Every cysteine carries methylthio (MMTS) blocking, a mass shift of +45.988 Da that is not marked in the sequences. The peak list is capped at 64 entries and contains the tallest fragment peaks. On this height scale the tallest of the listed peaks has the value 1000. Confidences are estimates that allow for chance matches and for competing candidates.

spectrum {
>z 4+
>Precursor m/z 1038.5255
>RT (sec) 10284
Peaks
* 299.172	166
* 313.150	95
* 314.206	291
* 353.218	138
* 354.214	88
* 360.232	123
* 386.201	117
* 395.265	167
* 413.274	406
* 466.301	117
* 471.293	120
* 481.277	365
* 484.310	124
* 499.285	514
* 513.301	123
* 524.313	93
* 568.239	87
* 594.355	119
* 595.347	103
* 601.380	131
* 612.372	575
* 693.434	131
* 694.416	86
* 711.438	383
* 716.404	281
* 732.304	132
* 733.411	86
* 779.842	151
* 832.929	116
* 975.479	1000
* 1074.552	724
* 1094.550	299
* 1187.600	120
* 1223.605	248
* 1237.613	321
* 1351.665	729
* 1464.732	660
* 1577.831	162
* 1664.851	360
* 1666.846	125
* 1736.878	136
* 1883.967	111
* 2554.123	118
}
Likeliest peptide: VAQSLIVPTNTGNM[Oxidation]YTASVYAAFASLLNYVGSDDLQGKR (90%)
Calculated monoisotopic mass: 4150.0681 Da | Error: +1.2 ppm | Explained intensity: 81% | Backbone bonds with an ion: 17 of 38 | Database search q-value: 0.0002 | Order not fixed by the main ion series: V1-Q3, P8-A17, S18-V19, Y20-A24, G31-D33, L35-Q36, G37-R39
What each peak is: 299.172 b3, 313.150 internal PTN, 314.206 internal SLI, 360.232 y3, 386.201 b4, 413.274 internal SLIV, 471.293 a5, 481.277 b5-H2O, 499.285 b5, 594.355 b6-H2O, 595.347 b6-NH3, 601.380 y5, 612.372 b6, 693.434 b7-H2O, 694.416 b7-NH3, 711.438 b7, 716.404 y6, 832.929 y15++, 975.479 y9, 1074.552 y10, 1094.550 y20++, 1187.600 y22++, 1237.613 y11, 1351.665 y12, 1464.732 y13, 1577.831 y14, 1664.851 y15

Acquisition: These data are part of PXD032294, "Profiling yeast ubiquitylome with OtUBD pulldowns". Sample: Saccharomyces cerevisiae. The study tests an affinity resin built from a high-affinity ubiquitin-binding domain (OtUBD) for enriching ubiquitylated proteins from budding yeast lysates. One experiment compares OtUBD resin with a control resin under native and denaturing lysis. A second compares OtUBD-enriched ubiquitylomes of wild-type yeast with E3 ligase deletion strains (bre1Δ, pib1Δ) by label-free quantitation. Sample conditions: material: whole cell lysate, affinity pulldown eluate; medium: YPD; time: mid-exponential phase. Digestion protease: trypsin. MS/MS acquired on Q Exactive.